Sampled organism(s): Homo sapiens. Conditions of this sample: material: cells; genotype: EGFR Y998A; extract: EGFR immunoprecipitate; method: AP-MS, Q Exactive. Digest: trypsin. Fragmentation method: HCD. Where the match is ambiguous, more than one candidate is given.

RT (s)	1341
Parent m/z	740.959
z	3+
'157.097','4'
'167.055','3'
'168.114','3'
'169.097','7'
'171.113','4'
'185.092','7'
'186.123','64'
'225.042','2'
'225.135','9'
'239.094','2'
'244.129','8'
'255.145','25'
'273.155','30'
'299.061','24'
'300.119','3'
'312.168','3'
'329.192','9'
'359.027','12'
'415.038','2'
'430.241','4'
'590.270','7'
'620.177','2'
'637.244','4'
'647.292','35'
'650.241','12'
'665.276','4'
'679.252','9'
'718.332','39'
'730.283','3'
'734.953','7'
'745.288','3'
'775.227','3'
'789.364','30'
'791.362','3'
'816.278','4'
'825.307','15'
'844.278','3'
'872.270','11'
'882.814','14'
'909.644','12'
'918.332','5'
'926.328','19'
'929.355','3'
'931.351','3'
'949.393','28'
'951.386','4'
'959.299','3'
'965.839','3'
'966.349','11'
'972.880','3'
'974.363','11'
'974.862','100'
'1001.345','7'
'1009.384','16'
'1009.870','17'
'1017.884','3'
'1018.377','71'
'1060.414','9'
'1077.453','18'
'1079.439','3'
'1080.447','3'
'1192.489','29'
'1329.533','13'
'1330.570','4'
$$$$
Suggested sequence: GKSPSDC[Carbamidomethyl]C[Carbamidomethyl]HN[Deamidated]QC[Carbamidomethyl]AAGC[Carbamidomethyl]TGPR, highly likely
PTMs: carbamidomethylation on C7, carbamidomethylation on C8, deamidation on N10, carbamidomethylation on C12 and carbamidomethylation on C16
Molecular formula: C83H133N31O33S4
Calculated monoisotopic mass: 2219.8565 Da
Matched intensity: 81%
Taxon: Homo sapiens
Precursor neutral mass: 2219.855 Da
Order not shown by the fragments: G1-K2, G18-R20
Interpreted peaks: y3 +GPR 329.192, y4 +T 430.241, y5 +C[Carbamidomethyl] 590.270, y6 +G 647.292, y7 +A 718.332, y8 +A 789.364, y9 +C[Carbamidomethyl] 949.393, y10 +Q 1077.453, y11 +N[Deamidated] 1192.489, y12 +H 1329.533, y12^2 665.276, y13^2 +C[Carbamidomethyl] 745.288, y14^2 +C[Carbamidomethyl] 825.307, y15^2 +D 882.814, y16^2 +S 926.328, y17^2 +P 974.862, y17^3 650.241, y18^2 +S 1018.377, y18^3 679.252, b2 +GK 186.123, b3 +S 273.155, y3-17 312.168, y10-17 1060.414, y17-18^2 965.839, y18-18^2 1009.384, y18-17^2 1009.870, b2-18 168.114, b2-17 169.097, b3-18 255.145, b18-18^2 966.349, precursor-18^3 734.953, int(SP-28) 157.097, int(SP) 185.092, int(PSD) 300.119, int(PSDC[Carbamidomethyl]C[Carbamidomethyl]) 620.177